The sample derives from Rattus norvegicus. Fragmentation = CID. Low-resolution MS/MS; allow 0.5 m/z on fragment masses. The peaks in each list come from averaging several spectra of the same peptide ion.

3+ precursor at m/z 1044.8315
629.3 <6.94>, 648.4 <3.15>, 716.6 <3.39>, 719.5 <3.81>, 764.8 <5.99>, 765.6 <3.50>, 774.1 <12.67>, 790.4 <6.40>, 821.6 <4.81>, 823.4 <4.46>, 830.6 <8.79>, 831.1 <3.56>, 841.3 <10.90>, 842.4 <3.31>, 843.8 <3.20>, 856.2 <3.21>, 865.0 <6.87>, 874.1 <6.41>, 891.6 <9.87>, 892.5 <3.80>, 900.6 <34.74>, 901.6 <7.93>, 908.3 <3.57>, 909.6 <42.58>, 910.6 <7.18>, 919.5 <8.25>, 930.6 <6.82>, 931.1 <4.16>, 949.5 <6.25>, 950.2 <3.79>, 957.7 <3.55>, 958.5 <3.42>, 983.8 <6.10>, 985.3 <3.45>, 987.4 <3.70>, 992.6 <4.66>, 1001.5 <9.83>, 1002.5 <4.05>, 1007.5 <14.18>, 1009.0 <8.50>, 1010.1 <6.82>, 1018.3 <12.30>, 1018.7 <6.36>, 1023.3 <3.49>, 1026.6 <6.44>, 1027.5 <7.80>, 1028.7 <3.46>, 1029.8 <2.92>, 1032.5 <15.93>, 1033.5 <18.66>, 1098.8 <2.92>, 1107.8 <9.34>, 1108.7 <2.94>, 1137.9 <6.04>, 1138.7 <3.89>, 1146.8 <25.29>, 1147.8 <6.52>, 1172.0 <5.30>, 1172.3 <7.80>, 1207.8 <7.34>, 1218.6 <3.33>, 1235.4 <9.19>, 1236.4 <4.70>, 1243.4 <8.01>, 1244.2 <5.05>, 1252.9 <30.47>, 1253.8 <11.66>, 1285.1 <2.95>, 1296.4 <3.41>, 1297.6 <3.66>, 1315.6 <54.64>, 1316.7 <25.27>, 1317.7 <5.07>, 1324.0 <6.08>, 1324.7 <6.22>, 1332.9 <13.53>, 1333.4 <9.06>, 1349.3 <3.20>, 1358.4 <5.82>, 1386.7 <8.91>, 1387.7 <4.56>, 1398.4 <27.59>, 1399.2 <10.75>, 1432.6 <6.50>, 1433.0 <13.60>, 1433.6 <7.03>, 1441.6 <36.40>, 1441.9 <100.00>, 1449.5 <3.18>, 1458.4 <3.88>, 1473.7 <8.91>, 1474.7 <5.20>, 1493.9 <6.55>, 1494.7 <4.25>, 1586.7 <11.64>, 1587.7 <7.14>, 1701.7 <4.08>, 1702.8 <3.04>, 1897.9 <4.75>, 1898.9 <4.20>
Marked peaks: y6 648.4; y8 +AA 790.4; y9 +E 919.5; y10 +L 1032.5; y12 +SV 1218.6; y13 +P 1315.6; y14 +A 1386.7; y15 +S 1473.7; y16 +L 1586.7; y17 +D 1701.7; y19 +PV 1897.9; y20^2+ +H 1018.3; y22^2+ +C(cam)P 1146.8; y24^2+ +PD 1252.9; y25^2+ +C(cam) 1332.9; y26^2+ +M 1398.4; y27^2+ +S 1441.9; y28^3+ +H 1007.5; b5 629.3; b7 +PD 841.3; b10 +C(cam)PH 1235.4; b13^2+ +PVD 774.1; b14^2+ +L 830.6; b16^2+ +SA 909.6; b20^2+ 1107.8; b21^2+ +E 1172.0; b23^2+ +AA 1243.4; y13-18 1297.6; y20-18^2+ 1009.0; b16-18^2+ or y18^2+ 900.6; b18^2+ or b8 1001.5; b7 iso1 842.4; b10 iso1 1236.4; y13 iso1 1316.7; y14 iso1 1387.7; y15 iso1 1474.7; y16 iso1 1587.7; y17 iso1 1702.8; y19 iso1 1898.9
Leading candidate: IHSMC(cam)PDC(cam)PHPVDLSAPSVLEAATESLAK
Chance of being right: 99%
Could also be: none in contention
Modifications: carbamidomethylation on C5 and carbamidomethylation on C8; Elemental formula: C133H214N36O45S3; Explained intensity: 61%; Cleavages seen: 18 of 28; From protein: Fetuin-B (Fetub, Q9QX79); Residues the ladder does not order: P6-D7, C8-P9, P11-V12, S18-V19, T24-K29